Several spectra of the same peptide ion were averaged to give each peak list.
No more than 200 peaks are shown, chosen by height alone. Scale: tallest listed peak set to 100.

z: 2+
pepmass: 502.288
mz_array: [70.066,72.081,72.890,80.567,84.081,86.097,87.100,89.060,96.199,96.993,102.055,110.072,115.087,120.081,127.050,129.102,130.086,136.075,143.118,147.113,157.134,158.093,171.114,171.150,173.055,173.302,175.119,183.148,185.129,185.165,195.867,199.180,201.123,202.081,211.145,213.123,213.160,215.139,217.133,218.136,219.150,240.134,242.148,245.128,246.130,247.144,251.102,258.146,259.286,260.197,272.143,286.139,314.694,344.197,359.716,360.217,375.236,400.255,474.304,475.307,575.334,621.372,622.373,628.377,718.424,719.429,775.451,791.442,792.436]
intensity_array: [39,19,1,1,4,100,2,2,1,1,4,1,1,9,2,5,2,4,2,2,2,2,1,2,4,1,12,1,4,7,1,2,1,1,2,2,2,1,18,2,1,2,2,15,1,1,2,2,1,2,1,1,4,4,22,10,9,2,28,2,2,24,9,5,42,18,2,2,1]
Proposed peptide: ERPFVLSR
Estimated confidence: 99%
Alternatives: none close
Explained intensity: 83%; Order not fixed by the main ion series: E1-R2, L6-S7
Peak identities:
mz,ion
70.066,imm P
72.081,imm V
86.097,imm L/I
87.100,imm L/I isotope
102.055,a(1)
120.081,imm F
158.093,y(1)-NH3
175.119,y(1)
185.165,internal VL-CO
201.123,internal LS
213.160,internal VL
217.133,internal PF-CO
218.136,internal PF-CO isotope
219.150,internal FV-CO
245.128,internal PF
246.130,internal PF isotope
247.144,internal FV
344.197,internal PFV
359.716,y(6)++
360.217,y(6)++ isotope
375.236,y(3)
474.304,y(4)
475.307,y(4) isotope
621.372,y(5)
622.373,y(5) isotope
718.424,y(6)
719.429,y(6) isotope

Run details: organism=Mus musculus. Spectra were acquired by HCD fragmentation.